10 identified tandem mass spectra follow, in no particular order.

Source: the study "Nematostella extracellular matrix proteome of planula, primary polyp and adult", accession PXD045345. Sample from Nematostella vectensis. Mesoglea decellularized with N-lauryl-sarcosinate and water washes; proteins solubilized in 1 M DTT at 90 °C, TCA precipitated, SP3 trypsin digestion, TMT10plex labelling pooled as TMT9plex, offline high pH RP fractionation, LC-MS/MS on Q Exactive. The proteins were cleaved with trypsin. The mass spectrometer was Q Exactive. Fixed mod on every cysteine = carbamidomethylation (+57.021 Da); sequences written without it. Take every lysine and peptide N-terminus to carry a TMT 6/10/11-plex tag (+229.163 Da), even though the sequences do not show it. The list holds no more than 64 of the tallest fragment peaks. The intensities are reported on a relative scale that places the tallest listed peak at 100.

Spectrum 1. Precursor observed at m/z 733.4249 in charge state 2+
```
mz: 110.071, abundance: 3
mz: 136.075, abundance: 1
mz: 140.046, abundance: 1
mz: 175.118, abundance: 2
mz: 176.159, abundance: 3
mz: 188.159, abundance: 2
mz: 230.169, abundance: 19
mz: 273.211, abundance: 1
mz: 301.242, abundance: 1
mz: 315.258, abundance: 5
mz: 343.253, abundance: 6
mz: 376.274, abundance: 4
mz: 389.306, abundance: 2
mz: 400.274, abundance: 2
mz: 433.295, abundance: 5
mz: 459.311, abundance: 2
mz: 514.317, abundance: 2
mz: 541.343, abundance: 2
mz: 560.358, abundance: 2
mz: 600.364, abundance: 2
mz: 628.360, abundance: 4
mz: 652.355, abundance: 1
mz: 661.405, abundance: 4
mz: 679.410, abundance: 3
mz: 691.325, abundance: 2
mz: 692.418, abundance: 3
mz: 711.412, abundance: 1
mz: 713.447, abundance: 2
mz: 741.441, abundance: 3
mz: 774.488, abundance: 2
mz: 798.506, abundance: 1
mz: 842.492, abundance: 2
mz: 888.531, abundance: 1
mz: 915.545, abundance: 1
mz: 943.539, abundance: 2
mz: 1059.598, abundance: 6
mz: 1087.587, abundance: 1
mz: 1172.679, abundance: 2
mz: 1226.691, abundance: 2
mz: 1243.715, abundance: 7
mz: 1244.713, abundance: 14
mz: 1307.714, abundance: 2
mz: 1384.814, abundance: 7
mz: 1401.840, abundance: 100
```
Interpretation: IGNNLTTM[+15.9949]K
Estimated confidence: 90%
Peak labels: 230.169 tag ion | 343.253 b1 | 1059.598 y8-CH4SO | 315.258 a1 | 376.274 y1 | 661.405 y4-CH4SO | 628.360 b4 | 741.441 b5 | 713.447 a5 | 842.492 b6 | 560.358 y3-CH4SO | 514.317 b3 | 459.311 y2-CH4SO | 943.539 b7 | 774.488 y5-CH4SO | 400.274 b2 | 600.364 a4 | 915.545 a7 | 888.531 y6-CH4SO

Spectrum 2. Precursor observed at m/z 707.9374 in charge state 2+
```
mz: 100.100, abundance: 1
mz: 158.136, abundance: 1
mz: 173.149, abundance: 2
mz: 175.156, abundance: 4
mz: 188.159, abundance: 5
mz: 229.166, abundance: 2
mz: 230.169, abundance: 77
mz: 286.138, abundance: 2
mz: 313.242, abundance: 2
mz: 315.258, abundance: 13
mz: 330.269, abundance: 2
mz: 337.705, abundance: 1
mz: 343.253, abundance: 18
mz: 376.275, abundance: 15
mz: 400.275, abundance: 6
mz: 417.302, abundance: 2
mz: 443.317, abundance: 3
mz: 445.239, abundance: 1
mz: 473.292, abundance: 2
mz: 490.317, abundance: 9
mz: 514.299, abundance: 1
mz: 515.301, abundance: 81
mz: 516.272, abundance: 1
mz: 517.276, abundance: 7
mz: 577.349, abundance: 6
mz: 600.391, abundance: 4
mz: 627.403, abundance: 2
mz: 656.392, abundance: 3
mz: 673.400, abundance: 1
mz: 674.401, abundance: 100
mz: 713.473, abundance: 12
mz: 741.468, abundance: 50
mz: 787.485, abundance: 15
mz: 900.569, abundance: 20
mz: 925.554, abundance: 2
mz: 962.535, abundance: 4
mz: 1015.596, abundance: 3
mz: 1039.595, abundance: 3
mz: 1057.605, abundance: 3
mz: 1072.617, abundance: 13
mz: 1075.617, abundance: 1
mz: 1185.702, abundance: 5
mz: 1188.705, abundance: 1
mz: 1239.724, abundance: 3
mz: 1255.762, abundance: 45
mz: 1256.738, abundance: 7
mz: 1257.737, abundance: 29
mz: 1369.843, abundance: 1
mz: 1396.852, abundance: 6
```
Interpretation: LGDLLPSNK
Estimated confidence: 99%
Peak labels: 674.401 y4 | 515.301 b3 | 230.169 tag ion | 741.468 b5 | 900.569 y6 | 343.253 b1 | 787.485 y5 | 376.275 y1 | 315.258 a1 | 1072.617 y8 | 713.473 a5 | 490.317 y2 | 400.275 b2 | 577.349 y3 | 656.392 y4-H2O | 1039.595 b8 | 1015.596 y7 | 286.138 internal-GDL | 473.292 y2-NH3 | 925.554 b7 | 337.705 y4^2+

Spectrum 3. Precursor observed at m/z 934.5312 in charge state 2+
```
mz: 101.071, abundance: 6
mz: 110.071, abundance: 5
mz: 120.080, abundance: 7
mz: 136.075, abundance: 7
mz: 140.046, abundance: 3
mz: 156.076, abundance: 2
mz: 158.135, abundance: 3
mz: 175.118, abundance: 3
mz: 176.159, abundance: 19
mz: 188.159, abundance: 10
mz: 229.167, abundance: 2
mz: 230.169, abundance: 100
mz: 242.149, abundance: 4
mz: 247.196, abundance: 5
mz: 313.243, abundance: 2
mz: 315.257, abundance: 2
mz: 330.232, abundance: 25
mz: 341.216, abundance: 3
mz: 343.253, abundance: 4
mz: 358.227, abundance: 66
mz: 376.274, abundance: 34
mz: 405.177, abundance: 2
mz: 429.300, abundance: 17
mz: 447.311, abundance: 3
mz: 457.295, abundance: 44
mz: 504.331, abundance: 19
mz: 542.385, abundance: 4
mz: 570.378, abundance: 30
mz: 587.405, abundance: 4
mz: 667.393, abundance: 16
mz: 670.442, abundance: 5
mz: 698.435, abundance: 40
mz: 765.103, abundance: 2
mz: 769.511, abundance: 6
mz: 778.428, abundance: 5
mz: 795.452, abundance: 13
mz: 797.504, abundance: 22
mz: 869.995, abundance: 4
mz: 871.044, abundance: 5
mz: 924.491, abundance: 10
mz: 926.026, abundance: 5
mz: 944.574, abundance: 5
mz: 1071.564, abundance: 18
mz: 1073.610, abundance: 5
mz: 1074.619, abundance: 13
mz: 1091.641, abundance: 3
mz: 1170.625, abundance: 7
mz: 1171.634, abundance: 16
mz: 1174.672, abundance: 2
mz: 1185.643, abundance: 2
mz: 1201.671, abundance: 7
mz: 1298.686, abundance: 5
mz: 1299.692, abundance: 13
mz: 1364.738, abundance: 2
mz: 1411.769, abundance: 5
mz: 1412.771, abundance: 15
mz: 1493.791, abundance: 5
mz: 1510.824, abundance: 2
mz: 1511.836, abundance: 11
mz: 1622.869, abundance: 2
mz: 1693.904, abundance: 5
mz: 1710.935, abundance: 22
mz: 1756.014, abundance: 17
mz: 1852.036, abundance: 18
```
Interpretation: QVLQVFEQYQK
Estimated confidence: 90%
Peak labels: 230.169 tag ion | 358.227 b1 | 457.295 b2 | 698.435 b4 | 376.274 y1 | 570.378 b3 | 330.232 a1 | 797.504 b5 | 504.331 y2 | 1071.564 y6 | 429.300 a2 | 667.393 y3 | 795.452 y4 | 924.491 y5 | 120.080 immonium F | 136.075 immonium Y | 1170.625 y7 | 1201.671 b8 | 769.511 a5 | 101.071 immonium Q | 944.574 b6 | 778.428 y4-NH3 | 926.026 prec-NH3^2+ | 670.442 a4 | 1073.610 b7 | 1411.769 y9 | 1298.686 y8 | 542.385 a3 | 242.149 internal-LQ | 341.216 internal-VLQ | 1364.738 b9 | 405.177 internal-FEQ

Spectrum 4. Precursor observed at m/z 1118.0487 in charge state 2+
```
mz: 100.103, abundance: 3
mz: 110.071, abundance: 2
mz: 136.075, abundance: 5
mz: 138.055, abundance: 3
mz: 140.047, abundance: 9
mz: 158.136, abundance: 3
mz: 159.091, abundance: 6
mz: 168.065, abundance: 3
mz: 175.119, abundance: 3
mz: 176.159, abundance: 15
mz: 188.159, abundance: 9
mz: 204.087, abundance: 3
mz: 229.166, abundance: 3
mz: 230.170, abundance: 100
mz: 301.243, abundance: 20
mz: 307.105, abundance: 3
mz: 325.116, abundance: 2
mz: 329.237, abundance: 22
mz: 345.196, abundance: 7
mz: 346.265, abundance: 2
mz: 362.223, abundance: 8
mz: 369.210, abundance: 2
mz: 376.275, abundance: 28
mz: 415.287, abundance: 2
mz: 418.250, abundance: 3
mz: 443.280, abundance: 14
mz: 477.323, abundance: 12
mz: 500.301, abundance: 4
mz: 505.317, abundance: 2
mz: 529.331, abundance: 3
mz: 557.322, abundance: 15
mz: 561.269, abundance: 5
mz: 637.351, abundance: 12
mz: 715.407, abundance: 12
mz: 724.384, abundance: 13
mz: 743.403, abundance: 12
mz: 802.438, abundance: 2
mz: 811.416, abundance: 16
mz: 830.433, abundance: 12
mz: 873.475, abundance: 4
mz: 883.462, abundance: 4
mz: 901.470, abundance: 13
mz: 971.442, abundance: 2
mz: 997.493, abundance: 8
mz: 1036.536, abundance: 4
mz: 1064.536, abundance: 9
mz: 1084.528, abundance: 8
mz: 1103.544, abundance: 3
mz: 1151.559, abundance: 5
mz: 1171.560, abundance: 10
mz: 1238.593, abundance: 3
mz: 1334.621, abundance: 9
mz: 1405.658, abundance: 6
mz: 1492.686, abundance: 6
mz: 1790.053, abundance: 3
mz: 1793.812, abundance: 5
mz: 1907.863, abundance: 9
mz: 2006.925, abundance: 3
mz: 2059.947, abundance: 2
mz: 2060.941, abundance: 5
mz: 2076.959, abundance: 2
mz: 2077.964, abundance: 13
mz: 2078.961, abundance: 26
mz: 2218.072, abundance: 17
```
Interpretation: VNGGWSAYSSWSSCTK
Estimated confidence: 99%
Peak labels: 230.170 tag ion | 376.275 y1 | 329.237 b1 | 301.243 a1 | 811.416 y5 | 557.322 b4 | 443.280 b2 | 724.384 y4 | 901.470 b7 | 830.433 b6 | 743.403 b5 | 477.323 y2 | 637.351 y3 | 715.407 a5 | 1171.560 y8 | 1334.621 y9 | 1064.536 b8 | 1084.528 y7 | 997.493 y6 | 159.091 immonium W | 1492.686 y11 | 1405.658 y10 | 136.075 immonium Y | 1151.559 b9 | 500.301 b3 | 1036.536 a8 | 883.462 b7-H2O | 873.475 a7 | 1238.593 b10 | 529.331 a4 | 802.438 a6 | 415.287 a2

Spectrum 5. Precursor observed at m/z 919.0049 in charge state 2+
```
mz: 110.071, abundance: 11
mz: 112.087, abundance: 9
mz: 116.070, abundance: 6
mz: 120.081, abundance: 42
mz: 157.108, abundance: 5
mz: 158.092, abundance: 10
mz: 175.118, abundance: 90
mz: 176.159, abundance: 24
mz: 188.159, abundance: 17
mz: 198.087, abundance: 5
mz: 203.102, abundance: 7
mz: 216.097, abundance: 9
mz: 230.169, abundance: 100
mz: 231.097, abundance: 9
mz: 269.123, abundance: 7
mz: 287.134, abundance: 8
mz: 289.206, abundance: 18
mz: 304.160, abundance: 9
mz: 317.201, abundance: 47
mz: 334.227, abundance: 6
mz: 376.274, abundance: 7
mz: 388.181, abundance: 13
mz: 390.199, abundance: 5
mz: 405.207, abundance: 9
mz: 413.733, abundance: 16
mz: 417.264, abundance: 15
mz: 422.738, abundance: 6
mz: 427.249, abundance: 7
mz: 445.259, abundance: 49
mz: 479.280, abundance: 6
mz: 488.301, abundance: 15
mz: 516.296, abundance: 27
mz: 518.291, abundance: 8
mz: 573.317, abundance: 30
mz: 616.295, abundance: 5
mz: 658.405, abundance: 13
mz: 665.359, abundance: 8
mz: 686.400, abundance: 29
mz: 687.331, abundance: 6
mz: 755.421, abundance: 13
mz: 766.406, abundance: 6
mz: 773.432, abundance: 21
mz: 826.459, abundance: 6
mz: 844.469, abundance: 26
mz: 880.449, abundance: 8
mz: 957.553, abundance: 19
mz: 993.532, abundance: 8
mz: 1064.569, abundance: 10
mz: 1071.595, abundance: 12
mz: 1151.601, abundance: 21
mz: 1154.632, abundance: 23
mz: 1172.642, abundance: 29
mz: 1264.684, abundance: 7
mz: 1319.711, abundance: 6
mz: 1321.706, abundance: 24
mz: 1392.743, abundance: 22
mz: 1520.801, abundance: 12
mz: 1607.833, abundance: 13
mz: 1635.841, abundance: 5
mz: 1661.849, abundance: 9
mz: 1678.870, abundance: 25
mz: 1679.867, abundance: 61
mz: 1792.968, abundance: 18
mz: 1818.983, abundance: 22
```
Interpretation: SQAGLSALNTFLTER
Estimated confidence: 99%
Peak labels: 230.169 tag ion | 175.118 y1 | 445.259 b2 | 317.201 b1 | 120.081 immonium F | 573.317 b4 | 1172.642 b10 | 686.400 b5 | 516.296 b3 | 844.469 b7 | 1321.706 y12 | 1154.632 b10-H2O | 1392.743 y13 | 1151.601 y10 | 773.432 b6 | 957.553 b8 | 289.206 a1 | 417.264 a2 | 488.301 a3 | 658.405 a5 | 755.421 b6-H2O | 388.181 y3-NH3 | 1071.595 b9 | 1520.801 y14 | 1064.569 y9 | 158.092 y1-NH3 | 405.207 y3 | 231.097 internal-TE | 216.097 internal-NT | 112.087 immonium R-NH3 | 304.160 y2 | 880.449 y7 | 993.532 y8 | 665.359 y5 | 518.291 y4 | 287.134 y2-NH3 | 427.249 b2-H2O | 1264.684 y11 | 203.102 internal-TE-CO | 826.459 b7-H2O | 766.406 y6 | 1319.711 b11 | 198.087 internal-NT-H2O | 157.108 y1-H2O

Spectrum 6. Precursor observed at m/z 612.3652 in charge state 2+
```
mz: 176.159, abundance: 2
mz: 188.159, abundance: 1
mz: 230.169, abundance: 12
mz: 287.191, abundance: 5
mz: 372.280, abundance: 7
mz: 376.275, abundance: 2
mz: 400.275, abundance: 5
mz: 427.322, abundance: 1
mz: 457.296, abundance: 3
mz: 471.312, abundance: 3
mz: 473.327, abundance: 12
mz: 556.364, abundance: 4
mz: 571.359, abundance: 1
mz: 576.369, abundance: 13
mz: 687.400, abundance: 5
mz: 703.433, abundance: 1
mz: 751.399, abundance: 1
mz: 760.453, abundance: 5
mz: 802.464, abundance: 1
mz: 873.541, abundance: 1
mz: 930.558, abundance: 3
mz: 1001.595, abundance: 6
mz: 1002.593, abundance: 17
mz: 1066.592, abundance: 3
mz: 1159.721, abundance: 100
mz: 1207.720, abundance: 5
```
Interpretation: GIGFM[+15.9949]PK
Estimated confidence: 99%
Peak labels: 473.327 y2 | 230.169 tag ion | 372.280 a2 | 687.400 b5-CH4SO | 287.191 b1 | 760.453 y5-CH4SO | 400.275 b2 | 556.364 y3-CH4SO | 457.296 b3 | 376.275 y1 | 873.541 y6-CH4SO | 751.399 b5 | 703.433 y4-CH4SO

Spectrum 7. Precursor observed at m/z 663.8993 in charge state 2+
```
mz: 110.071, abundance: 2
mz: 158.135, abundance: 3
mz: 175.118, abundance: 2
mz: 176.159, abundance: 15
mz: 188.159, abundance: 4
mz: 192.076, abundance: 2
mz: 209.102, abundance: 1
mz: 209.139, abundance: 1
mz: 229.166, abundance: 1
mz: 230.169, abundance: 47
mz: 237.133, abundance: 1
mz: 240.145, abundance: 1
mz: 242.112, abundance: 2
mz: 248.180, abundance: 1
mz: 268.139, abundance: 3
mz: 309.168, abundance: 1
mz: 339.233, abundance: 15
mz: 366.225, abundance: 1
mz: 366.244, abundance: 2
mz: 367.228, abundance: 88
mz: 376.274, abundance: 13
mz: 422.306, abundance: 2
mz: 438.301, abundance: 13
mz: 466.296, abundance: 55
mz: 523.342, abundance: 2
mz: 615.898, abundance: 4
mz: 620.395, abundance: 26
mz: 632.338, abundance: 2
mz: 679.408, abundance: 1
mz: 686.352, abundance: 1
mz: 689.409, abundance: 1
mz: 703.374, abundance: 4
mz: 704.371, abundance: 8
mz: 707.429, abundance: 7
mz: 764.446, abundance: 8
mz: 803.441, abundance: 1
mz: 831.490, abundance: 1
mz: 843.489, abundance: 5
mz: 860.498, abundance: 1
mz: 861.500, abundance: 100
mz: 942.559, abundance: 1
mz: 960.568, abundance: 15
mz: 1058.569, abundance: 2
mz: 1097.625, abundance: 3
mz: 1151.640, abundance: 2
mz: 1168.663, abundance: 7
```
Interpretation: HVPGSPFK
Estimated confidence: 99%
Peak labels: 861.500 y6 | 367.228 b1 | 466.296 b2 | 230.169 tag ion | 620.395 y3 | 339.233 a1 | 960.568 y7 | 376.274 y1 | 438.301 a2 | 764.446 y5 | 707.429 y4 | 843.489 y6-H2O | 523.342 y2 | 242.112 internal-PGS | 110.071 immonium H | 942.559 y7-H2O | 689.409 y4-H2O

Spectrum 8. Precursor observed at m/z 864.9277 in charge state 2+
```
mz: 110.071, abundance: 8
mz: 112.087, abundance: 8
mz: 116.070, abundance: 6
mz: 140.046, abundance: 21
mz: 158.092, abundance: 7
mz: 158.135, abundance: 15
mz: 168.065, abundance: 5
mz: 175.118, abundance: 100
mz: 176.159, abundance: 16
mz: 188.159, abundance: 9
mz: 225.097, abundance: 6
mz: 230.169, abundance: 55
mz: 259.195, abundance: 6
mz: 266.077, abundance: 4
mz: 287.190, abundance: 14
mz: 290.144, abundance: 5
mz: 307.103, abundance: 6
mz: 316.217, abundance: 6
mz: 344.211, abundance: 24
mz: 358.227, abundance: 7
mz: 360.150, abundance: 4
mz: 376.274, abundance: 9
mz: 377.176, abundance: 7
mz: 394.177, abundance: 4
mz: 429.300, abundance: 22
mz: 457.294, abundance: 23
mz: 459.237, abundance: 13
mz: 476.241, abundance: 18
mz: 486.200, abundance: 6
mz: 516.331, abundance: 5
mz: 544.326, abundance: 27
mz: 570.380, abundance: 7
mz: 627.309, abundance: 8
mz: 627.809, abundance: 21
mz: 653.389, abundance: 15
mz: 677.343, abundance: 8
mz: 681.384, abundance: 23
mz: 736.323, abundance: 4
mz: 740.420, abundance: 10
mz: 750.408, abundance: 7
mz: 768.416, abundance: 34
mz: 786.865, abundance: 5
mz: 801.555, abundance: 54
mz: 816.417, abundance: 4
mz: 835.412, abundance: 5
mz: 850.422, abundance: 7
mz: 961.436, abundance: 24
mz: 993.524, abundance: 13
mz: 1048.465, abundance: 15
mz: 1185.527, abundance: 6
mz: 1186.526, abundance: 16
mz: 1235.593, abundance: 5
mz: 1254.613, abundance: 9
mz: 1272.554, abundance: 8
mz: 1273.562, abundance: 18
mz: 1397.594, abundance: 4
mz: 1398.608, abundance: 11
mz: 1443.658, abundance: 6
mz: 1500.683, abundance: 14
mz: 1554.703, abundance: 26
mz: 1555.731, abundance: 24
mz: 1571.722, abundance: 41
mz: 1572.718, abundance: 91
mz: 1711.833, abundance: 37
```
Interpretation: GGLSHSPQMEVSDR
Estimated confidence: 99%
Peak labels: 175.118 y1 | 230.169 tag ion | 768.416 b6 | 544.326 b4 | 344.211 b2 | 961.436 y8 | 681.384 b5 | 457.294 b3 | 429.300 a3 | 476.241 y4 | 1048.465 y9 | 653.389 a5 | 287.190 b1 | 993.524 b8 | 740.420 a6 | 1272.554 y11 | 627.309 b10^2+ | 112.087 immonium R-NH3 | 110.071 immonium H | 377.176 y3 | 750.408 b6-H2O | 158.092 y1-NH3 | 486.200 internal-PQME | 1185.527 y10 | 316.217 a2 | 259.195 a1 | 516.331 a4 | 1235.593 b10-H2O | 290.144 y2 | 360.150 y3-NH3 | 736.323 y6

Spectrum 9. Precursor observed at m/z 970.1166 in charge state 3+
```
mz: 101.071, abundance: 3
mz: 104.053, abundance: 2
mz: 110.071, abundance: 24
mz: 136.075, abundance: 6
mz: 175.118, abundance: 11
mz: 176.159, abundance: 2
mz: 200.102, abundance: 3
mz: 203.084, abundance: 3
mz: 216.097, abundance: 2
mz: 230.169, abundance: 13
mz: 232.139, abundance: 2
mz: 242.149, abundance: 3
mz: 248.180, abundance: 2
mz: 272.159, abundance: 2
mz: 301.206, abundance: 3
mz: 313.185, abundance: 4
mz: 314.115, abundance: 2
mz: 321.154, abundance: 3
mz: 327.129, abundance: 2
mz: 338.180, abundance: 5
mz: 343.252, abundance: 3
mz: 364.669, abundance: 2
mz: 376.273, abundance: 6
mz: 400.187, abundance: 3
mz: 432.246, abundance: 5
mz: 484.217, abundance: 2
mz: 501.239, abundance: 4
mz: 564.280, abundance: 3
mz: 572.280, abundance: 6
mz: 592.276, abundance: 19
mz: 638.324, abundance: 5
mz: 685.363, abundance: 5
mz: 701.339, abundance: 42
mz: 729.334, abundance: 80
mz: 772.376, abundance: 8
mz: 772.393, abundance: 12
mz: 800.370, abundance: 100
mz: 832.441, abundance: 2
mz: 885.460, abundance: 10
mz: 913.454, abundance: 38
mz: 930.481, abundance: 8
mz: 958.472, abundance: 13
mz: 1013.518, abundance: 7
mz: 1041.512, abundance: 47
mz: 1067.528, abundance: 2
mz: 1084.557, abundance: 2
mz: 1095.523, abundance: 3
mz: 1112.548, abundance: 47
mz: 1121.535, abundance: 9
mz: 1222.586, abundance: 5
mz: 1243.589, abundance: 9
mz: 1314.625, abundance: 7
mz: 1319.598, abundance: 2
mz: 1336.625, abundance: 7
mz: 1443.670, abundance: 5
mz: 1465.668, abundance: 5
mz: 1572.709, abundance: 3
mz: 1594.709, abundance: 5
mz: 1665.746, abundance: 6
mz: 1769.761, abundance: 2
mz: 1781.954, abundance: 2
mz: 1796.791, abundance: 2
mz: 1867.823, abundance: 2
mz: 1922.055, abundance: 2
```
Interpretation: AMCHAIQAMAEENTYWSLAYYR
Estimated confidence: 99%
Peak labels: 800.370 b5 | 729.334 b4 | 1041.512 b7 | 1112.548 b8 | 701.339 a4 | 913.454 b6 | 110.071 immonium H | 592.276 b3 | 958.472 y7 | 230.169 tag ion | 772.393 y6 | 175.118 y1 | 885.460 a6 | 1243.589 b9 | 1121.535 y8 | 772.376 a5 | 1336.625 y10 | 1314.625 b10 | 1013.518 a7 | 136.075 immonium Y | 572.280 y4 | 1665.746 y13 | 1465.668 y11 | 1222.586 y9 | 1594.709 y12 | 338.180 y2 | 432.246 b2 | 685.363 y5 | 1443.670 b11 | 501.239 y3 | 313.185 internal-AIQ | 200.102 internal-QA | 101.071 immonium Q | 1095.523 b8-NH3 | 321.154 y2-NH3 | 203.084 internal-AM | 242.149 internal-IQ | 564.280 a3 | 301.206 b1 | 1572.709 b12 | 1796.791 y14 | 272.159 internal-SLA | 1867.823 y15 | 216.097 internal-NT | 484.217 y3-NH3 | 1084.557 a8 | 1319.598 y10-NH3 | 104.053 immonium M

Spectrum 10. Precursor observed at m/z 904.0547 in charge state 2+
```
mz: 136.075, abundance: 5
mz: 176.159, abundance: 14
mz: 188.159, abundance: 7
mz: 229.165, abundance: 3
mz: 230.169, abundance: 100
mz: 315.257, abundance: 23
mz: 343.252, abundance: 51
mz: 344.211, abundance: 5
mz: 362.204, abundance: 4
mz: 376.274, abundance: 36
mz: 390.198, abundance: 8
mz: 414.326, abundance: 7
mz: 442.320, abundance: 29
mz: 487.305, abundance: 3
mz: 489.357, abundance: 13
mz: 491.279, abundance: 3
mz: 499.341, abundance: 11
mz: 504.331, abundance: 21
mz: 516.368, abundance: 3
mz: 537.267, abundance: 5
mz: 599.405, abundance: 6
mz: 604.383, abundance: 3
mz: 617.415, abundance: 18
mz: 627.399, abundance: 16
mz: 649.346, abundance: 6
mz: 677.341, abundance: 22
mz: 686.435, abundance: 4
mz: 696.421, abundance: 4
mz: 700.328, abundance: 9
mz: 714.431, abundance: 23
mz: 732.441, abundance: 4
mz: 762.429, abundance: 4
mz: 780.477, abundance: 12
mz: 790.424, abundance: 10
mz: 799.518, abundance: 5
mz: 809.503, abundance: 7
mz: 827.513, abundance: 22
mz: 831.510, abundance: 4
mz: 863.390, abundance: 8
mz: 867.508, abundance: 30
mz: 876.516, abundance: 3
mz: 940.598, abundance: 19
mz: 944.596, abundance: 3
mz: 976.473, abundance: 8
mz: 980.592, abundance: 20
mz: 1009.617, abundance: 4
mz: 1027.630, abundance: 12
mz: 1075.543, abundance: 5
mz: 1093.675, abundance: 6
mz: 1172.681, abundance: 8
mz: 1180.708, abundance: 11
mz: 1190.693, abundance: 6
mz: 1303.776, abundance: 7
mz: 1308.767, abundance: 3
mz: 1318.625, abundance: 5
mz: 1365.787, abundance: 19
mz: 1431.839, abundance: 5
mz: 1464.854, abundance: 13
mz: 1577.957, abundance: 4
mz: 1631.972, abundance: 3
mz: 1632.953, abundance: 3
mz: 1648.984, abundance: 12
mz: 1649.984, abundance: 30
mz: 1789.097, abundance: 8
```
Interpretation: LVGQSIISYLQK
Estimated confidence: 99%
Peak labels: 230.169 tag ion | 343.252 b1 | 376.274 y1 | 867.508 y5 | 442.320 b2 | 315.257 a1 | 714.431 b5 | 827.513 b6 | 504.331 y2 | 980.592 y6 | 940.598 b7 | 1365.787 y10 | 617.415 y3 | 627.399 b4 | 1464.854 y11 | 780.477 y4 | 1027.630 b8 | 1180.708 y8 | 499.341 b3 | 1172.681 b9-H2O | 1303.776 b10 | 809.503 b6-H2O | 414.326 a2 | 1190.693 b9 | 1093.675 y7 | 599.405 y3-H2O | 1431.839 b11 | 799.518 a6 | 136.075 immonium Y | 696.421 b5-H2O | 1009.617 b8-H2O | 686.435 a5 | 487.305 y2-NH3 | 1308.767 y9